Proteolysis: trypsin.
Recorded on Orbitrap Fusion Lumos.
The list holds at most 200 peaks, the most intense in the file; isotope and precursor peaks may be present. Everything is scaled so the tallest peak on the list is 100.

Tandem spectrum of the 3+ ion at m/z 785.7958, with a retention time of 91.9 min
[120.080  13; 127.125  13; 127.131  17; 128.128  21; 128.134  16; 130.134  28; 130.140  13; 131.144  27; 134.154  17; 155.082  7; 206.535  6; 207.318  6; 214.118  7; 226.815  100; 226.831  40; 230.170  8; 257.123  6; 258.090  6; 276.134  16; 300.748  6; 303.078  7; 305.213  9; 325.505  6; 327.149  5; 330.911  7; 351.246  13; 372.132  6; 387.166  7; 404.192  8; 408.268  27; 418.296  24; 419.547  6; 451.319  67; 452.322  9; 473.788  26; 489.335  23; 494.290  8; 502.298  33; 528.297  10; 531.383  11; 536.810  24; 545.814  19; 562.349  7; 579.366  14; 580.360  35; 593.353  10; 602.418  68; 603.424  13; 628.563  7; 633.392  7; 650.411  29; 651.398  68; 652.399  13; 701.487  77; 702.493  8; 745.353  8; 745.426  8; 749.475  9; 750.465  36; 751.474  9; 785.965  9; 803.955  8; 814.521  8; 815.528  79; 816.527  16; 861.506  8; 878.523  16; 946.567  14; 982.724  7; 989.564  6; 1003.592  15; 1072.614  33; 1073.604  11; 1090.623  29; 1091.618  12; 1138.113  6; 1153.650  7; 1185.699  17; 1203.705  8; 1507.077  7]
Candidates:
1) (tmtpro)-IAIVNMGSLFQQVAQK(tmtpro) 99%
Mods: a TMTpro tag on the N-terminus and a TMTpro tag on K16
Formula: C94[13C]14H181N23[15N]4O28S
Monoisotopic mass: 2354.3641 Da
Precursor mass error: +0.6 ppm
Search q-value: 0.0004
Stretches of unproven order: F10-Q12, A14-Q15
Peak identities: Imm-F = 120.08; reporter = 127.13; reporter = 127.13; reporter = 128.13; reporter = 128.13; reporter = 130.13; reporter = 130.14; reporter = 131.14; reporter = 134.15; int(VN) = 214.12; int(QQ) = 257.12; int(FQ) = 276.13; whole tag = 305.21; int(FQQ) = 404.19; b1 = 418.30; y1 = 451.32; y1 M+1 = 452.32; b2 = 489.34; y2-NH3 = 562.35; b3 = 602.42; b3 M+1 = 603.42; y3-NH3 = 633.39; y3 = 650.41; b4 = 701.49; b4 M+1 = 702.49; y4 = 749.48; b5 = 815.53; b5 M+1 = 816.53; b6 = 946.57; b7 = 1003.59; b8-H2O = 1072.61; b8-NH3 = 1073.60; b8 = 1090.62; b8 M+1 = 1091.62; b9-H2O = 1185.70; b9 = 1203.71